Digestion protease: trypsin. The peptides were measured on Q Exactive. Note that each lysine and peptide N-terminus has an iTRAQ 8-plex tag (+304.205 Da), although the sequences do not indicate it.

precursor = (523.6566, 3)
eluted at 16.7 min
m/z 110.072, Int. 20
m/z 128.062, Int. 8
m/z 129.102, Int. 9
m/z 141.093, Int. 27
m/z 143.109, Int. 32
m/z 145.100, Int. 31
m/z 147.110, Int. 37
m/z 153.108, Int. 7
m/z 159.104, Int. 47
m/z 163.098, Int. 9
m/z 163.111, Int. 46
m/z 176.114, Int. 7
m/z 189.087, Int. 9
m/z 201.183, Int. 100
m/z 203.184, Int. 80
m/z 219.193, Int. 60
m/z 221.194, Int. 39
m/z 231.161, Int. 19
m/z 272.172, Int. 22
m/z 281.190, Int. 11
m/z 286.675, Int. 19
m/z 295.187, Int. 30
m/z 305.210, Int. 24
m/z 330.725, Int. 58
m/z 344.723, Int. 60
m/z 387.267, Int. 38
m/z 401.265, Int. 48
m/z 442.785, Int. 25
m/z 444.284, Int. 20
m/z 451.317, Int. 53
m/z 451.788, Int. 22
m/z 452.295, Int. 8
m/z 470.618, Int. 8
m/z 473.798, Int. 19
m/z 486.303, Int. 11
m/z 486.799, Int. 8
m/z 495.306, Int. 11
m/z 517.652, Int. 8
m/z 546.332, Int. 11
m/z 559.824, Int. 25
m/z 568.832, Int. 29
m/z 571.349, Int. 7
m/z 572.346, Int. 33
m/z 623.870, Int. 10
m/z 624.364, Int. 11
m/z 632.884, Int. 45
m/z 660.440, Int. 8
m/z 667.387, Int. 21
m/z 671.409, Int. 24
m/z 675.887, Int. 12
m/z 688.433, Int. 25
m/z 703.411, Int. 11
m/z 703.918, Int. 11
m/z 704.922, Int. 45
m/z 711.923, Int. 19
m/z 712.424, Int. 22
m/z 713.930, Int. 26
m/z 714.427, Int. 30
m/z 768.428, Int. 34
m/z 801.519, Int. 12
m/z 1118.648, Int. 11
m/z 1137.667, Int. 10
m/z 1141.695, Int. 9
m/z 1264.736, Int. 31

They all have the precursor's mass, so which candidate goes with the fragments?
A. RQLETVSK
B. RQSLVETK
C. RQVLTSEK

The answer is C, RQVLTSEK. Totals of matched b and y ions: 5 for A, 5 for B and 13 for C.

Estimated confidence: 99%
Peak labels: y1 at 451.317, y3 at 667.387, y4 at 768.428, b1^2 at 231.161, b2^2 at 295.187, b3 at 688.433, b3^2 at 344.723, b4 at 801.519, b4^2 at 401.265, b5^2 at 451.788, b6^2 at 495.306, b7 at 1118.648, b7^2 at 559.824, b2-NH3 at 572.346, b2-NH3^2 at 286.675, b3-NH3 at 671.409, b5-H2O^2 at 442.785, b6-H2O^2 at 486.303, b6-NH3^2 at 486.799, a3 at 660.440, precursor-H2O^3 at 517.652, intact tag at 305.210